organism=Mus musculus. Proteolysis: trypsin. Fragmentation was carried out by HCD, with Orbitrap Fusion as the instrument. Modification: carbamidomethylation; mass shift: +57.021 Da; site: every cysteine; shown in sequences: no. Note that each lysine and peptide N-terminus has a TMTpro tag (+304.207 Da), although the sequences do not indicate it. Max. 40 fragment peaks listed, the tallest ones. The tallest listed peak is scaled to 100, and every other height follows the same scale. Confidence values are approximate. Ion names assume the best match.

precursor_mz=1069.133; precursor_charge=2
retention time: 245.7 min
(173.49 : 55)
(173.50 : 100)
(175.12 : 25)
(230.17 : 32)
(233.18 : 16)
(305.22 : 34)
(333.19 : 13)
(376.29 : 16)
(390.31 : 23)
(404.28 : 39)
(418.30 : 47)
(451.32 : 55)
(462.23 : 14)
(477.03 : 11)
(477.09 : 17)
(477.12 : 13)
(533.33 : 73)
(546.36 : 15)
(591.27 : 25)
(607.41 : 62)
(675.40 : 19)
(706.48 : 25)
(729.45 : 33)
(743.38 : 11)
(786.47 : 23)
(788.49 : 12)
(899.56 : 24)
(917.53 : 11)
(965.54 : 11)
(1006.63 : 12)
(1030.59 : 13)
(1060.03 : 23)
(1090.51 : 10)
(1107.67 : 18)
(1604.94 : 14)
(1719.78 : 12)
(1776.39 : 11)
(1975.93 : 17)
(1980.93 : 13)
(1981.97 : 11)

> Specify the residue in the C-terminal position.
Residue: lysine (K).

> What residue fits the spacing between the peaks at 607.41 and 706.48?
Observed 99.07, residue mass 99.07, matched to valine (V).

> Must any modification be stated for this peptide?
No.

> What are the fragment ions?
533.33 b2+
607.41 y3+
451.32 y1+
404.28 b1+
305.22 intact tag
729.45 b4+
706.48 y4+
899.56 b6+
786.47 b5+
1107.67 y9+
376.29 a1+
1604.94 y14+
1030.59 b7+
1006.63 y8+

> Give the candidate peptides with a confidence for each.
VEPVGLMTGSGVVGVK - 0.99

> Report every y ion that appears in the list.
y1, y3, y4, y8, y9 and y14.

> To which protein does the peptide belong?
Multifunctional protein CAD (Cad, B2RQC6), residues 1247 to 1262.

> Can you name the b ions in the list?
b1, b2, b4, b5, b6 and b7.